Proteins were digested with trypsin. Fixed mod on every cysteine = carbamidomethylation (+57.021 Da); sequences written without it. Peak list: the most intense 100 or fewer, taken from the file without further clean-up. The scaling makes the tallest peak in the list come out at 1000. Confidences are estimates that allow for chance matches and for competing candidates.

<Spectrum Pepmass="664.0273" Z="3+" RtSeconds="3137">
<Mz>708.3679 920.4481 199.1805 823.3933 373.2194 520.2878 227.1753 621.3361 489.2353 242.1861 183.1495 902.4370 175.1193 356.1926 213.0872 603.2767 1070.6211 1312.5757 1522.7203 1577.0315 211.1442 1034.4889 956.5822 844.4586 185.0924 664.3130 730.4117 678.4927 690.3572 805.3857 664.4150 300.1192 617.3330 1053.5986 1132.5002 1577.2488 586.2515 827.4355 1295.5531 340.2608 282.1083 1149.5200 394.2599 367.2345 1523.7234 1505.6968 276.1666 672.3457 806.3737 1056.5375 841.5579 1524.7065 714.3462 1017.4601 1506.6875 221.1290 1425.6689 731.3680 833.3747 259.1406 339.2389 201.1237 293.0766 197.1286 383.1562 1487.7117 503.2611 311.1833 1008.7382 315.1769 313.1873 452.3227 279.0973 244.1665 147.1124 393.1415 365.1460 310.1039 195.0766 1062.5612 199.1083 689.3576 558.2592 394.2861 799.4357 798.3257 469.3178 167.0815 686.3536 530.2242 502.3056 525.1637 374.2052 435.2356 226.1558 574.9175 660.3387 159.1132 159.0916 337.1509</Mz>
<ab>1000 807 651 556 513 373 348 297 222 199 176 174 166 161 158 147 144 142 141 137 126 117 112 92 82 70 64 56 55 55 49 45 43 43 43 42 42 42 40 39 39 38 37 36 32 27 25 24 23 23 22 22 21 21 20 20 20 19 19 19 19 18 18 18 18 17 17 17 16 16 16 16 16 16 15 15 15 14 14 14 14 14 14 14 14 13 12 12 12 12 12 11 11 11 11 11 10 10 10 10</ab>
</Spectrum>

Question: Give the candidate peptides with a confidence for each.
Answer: IILKPIYDNPDSTFPTR
Estimated confidence: 99%

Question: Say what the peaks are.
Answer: 175.1193 [y1]; 276.1666 [y2]; 373.2194 [y3]; 520.2878 [y4]; 621.3361 [y5]; 708.3679 [y6]; 823.3933 [y7]; 920.4481 [y8]; 1034.4889 [y9]; 1149.5200 [y10]; 1312.5757 [y11]; 1425.6689 [y12]; 1522.7203 [y13]; 227.1753 [b2]; 340.2608 [b3]; 678.4927 [b6]; 841.5579 [b7]; 956.5822 [b8]; 1070.6211 [b9]; 259.1406 [y2-NH3]; 356.1926 [y3-NH3]; 503.2611 [y4-NH3]; 690.3572 [y6-H2O]; 805.3857 [y7-H2O]; 806.3737 [y7-NH3]; 902.4370 [y8-H2O]; 1017.4601 [y9-NH3]; 1132.5002 [y10-NH3]; 1295.5531 [y11-NH3]; 1505.6968 [y13-NH3]; 1053.5986 [b9-NH3]; 199.1805 [a2]; 183.1495 [internal-PI-CO]; 185.0924 [internal-PD-CO]; 199.1083 [internal-PT]; 211.1442 [internal-PI]; 213.0872 [internal-PD]; 226.1558 [internal-KP]; 242.1861 [internal-LK]; 279.0973 [internal-YD]; 282.1083 [internal-PDS-H2O]; 300.1192 [internal-PDS]; 339.2389 [internal-LKP]; 374.2052 [internal-PIY]; 393.1415 [internal-YDN]; 452.3227 [internal-ILKP]; 489.2353 [internal-PIYD]; 502.3056 [internal-KPIY]; 603.2767 [internal-PIYDN]; 1506.6875 [y13-NH3 13C]; 1523.7234 [y13 13C]

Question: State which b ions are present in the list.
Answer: b2, b3, b6, b7, b8 and b9.